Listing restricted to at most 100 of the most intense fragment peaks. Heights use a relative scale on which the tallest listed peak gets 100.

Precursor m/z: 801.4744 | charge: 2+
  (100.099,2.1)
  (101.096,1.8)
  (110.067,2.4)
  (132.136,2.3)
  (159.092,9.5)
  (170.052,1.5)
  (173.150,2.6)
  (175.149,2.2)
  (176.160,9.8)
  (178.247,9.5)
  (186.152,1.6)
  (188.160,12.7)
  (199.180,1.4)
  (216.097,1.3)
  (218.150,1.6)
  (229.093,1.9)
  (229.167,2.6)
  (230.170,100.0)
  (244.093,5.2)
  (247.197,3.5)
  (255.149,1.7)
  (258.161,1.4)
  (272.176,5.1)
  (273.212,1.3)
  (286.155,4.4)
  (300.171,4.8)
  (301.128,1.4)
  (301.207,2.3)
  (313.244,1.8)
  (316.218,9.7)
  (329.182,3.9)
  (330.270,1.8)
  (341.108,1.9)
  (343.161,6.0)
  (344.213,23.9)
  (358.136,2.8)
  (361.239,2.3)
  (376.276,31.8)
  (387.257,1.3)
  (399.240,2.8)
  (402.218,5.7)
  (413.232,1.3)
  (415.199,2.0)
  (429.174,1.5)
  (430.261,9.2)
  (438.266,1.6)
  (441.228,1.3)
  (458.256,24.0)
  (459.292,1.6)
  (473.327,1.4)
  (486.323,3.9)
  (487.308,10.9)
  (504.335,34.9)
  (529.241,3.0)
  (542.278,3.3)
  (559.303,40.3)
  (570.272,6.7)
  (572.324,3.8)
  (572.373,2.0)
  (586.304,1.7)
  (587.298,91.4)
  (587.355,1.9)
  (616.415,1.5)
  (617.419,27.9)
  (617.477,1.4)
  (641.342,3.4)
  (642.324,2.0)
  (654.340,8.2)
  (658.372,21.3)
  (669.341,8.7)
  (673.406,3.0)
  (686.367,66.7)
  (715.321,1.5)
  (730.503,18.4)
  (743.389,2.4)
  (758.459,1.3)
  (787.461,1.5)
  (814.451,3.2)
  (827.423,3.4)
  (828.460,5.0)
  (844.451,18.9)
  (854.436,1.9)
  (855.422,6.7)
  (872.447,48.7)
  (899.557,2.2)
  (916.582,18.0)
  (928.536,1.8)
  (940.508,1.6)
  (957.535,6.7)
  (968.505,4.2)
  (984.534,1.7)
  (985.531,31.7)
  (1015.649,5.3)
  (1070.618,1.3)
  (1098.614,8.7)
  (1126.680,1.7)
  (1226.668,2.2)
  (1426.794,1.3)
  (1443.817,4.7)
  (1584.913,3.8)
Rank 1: [TMT6plex]-NNEVWLIQK[TMT6plex] - 99%
Mods: a TMT 6/10/11-plex tag on the N-terminus and a TMT 6/10/11-plex tag on K9; Chemical formula: C68[13C]8H122N16[15N]2O19; Share of listed intensity explained: 82%; Cleavages seen: 8 of 8; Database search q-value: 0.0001; Taxon: Homo sapiens; Observed mass: 1600.934 Da
Peak labels: {"376.276": "y1 +K[TMT6plex]", "504.335": "y2 +Q", "617.419": "y3 +I", "730.503": "y4 +L", "916.582": "y5 +W", "1015.649": "y6 +V", "344.213": "b1 +[TMT6plex]-N", "458.256": "b2 +N", "587.298": "b3 +E", "686.367": "b4 +V", "872.447": "b5 +W", "985.531": "b6 +L", "1098.614": "b7 +I", "1226.668": "b8 +Q", "486.323": "y2-18", "487.308": "y2-17", "899.557": "y5-17", "1126.680": "y7-18", "441.228": "b2-17", "570.272": "b3-17", "669.341": "b4-17", "854.436": "b5-18", "855.422": "b5-17", "968.505": "b6-17", "316.218": "a1", "430.261": "a2", "559.303": "a3", "658.372": "a4", "844.451": "a5", "957.535": "a6", "1070.618": "a7", "216.097": "int NE-28", "244.093": "int NE", "258.161": "int VW-28", "272.176": "int WL-28", "286.155": "int VW", "300.171": "int WL", "343.161": "int NEV", "399.240": "int VWL", "415.199": "int EVW", "529.241": "int NEVW", "159.092": "immonium W", "230.170": "whole tag"}

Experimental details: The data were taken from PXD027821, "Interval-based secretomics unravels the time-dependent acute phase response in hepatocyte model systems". The origin of the sample is Homo sapiens. Recorded for this sample: material: secretome (cell culture supernatant). The peptides come from proteins digested with trypsin. The data come from Q Exactive.